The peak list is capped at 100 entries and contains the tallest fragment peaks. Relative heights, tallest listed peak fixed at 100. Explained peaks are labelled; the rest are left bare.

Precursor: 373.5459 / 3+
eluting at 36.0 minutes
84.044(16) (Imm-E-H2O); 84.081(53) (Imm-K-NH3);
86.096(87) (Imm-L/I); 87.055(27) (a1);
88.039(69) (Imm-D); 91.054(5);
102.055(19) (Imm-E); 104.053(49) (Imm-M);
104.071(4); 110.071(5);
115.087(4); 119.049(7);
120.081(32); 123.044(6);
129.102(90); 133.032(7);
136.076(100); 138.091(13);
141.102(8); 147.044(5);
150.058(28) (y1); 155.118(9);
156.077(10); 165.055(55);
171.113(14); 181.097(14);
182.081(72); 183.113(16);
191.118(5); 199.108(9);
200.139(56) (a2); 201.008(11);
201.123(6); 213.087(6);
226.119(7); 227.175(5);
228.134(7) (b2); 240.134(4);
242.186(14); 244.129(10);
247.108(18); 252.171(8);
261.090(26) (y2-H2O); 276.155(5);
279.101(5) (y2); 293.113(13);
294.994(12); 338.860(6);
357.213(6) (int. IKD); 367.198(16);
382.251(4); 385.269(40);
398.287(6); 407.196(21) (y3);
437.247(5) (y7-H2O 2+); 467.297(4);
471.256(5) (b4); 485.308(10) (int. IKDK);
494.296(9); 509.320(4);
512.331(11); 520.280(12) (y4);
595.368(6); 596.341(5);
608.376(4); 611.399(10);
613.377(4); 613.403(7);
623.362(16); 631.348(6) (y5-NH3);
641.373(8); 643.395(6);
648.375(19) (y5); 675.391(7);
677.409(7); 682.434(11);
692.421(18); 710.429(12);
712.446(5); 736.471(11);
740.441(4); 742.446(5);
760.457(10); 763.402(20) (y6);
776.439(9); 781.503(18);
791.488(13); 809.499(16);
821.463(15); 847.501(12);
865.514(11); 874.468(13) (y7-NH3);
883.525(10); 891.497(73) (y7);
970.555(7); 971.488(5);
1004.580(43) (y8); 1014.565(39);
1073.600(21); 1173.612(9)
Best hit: NIKDKLKEM
Confidence: confident, 99%
Next best: nothing close
Monoisotopic mass: 1117.6165 Da; Cleavages seen: 8 of 8; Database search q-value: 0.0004; Source protein: Dynein light chain Tctex-type protein 2B (DYNLT2B, Q8WW35); Taxon: Homo sapiens; Precursor neutral mass: 1117.616 Da

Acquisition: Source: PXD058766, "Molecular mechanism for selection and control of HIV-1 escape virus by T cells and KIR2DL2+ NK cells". Species listed for the study: Homo sapiens and Human immunodeficiency virus 1. HLA class I-peptide complexes immunoprecipitated with W6/32 from infected cells, acid-eluted, RP-HPLC pre-fractionated into odd/even pools; nanoLC C18 60 min gradient, Q Exactive HF-X DDA, HCD. Recorded for this sample: strain: CD4.221-C*12:02; material: B lymphoblastoid cells; treatment: HIV-1 NL4-3 PolV472A infection; genotype: virus Pol V472A mutant; time: 3 days post infection; extract: HLA class I peptides (W6/32 immunoprecipitation); fraction: even fraction pool. Digestion protocol: none (no protease).